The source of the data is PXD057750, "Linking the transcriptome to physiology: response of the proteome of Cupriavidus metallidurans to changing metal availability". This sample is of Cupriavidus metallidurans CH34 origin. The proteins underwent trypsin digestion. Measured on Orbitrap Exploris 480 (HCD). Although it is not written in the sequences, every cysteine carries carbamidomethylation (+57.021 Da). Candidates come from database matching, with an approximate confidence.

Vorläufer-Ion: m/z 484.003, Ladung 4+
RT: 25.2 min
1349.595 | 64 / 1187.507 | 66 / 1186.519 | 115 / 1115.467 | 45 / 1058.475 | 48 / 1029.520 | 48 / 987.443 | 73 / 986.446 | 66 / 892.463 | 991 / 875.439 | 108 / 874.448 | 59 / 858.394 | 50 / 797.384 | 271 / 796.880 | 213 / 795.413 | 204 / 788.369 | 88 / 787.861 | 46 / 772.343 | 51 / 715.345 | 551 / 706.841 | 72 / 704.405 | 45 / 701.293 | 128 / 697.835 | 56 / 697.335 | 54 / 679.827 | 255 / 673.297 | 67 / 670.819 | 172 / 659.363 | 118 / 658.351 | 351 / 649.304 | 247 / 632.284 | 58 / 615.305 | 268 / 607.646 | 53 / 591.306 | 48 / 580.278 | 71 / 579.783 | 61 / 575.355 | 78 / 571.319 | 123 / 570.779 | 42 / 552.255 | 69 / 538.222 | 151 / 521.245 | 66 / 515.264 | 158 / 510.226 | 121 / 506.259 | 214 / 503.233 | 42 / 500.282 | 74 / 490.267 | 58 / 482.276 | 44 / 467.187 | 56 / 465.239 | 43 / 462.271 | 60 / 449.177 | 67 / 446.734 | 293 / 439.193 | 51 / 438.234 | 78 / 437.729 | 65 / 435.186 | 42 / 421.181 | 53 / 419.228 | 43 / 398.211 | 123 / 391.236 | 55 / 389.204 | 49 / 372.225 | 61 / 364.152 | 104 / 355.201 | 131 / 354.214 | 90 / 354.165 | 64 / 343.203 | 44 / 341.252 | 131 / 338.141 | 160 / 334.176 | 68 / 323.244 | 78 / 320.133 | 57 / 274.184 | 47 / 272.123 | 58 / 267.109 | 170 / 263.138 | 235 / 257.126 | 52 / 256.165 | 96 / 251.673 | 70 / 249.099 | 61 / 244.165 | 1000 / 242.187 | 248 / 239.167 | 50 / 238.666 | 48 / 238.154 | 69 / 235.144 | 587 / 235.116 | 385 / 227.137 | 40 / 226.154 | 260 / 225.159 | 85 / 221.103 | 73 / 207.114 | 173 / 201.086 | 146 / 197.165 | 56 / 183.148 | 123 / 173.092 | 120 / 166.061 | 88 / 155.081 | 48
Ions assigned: 173.092 [int. AE-CO] | 201.086 [int. AE] | 225.159 [b2-NH3+] | 226.154 [y2-H2O+] | 227.137 [y2-NH3+] | 235.144 [int. VY-CO] | 242.187 [b2+] | 244.165 [y2+] | 249.099 [int. EH-H2O] | 257.126 [int. QQ] | 263.138 [int. VY] | 267.109 [int. EH] | 272.123 [int. AEA] | 323.244 [b3-H2O+] | 334.176 [int. VYA] | 341.252 [b3+] | 354.214 [y3-H2O+] | 355.201 [y3-NH3+] | 364.152 [int. YAE] | 372.225 [y3+] | 389.204 [y7-H2O++] | 391.236 [int. KVY] | 398.211 [y7++] | 435.186 [int. YAEA] | 437.729 [y8-H2O++] | 446.734 [y8++] | 462.271 [int. KVYA] | 467.187 [int. EAEH] | 500.282 [y4+] | 506.259 [y9-H2O++] | 515.264 [y9++] | 521.245 [int. PHSAQ] | 570.779 [y10-H2O++] | 571.319 [y5+] | 575.355 [b5+] | 579.783 [y10++] | 615.305 [y11++] | 649.304 [int. PHSAQQ] | 658.351 [y6+] | 670.819 [y12-H2O++] | 679.827 [y12++] | 704.405 [b6+] | 715.345 [y13++] | 788.369 [y14-NH3++] | 795.413 [y7+] | 796.880 [y14++] | 797.384 [y14++ 13C] | 874.448 [y8-H2O+] | 875.439 [y8-NH3+] | 892.463 [y8+] | 1029.520 [y9+]
Rank 1: LKVYAEAEHPHSAQQPK (prob. 99%)
Chemical formula: C86H133N25O26 | Monoisotopic mass: 1931.9854 Da | Protein: Large ribosomal subunit protein uL13 (rplM, Q1LRD0) | Organism: Cupriavidus metallidurans | Neutral mass: 1931.983 Da